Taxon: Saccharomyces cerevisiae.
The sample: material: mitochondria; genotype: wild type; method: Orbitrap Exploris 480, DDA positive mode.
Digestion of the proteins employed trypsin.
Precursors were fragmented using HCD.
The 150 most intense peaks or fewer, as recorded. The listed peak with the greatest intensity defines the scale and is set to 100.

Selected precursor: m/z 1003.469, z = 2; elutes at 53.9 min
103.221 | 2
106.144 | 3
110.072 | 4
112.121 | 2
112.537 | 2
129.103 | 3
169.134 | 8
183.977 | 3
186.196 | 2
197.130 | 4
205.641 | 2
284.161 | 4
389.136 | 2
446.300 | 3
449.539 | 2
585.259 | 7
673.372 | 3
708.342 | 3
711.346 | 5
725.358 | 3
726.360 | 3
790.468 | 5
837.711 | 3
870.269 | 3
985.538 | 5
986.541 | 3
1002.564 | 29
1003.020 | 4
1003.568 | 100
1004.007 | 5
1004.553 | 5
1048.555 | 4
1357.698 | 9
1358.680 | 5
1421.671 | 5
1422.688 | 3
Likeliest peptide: PVSEGDPEM(+15.99)FDILQQER
ID confidence: 80%
Measured neutral mass: 2004.923 Da
Fragment ions: a2 = 169.134; b2 = 197.130; b3 = 284.161; internal SEGD = 389.136; b6 = 585.259; y5 = 673.372; y11++ = 711.346; y8 = 1048.555; y11 = 1421.671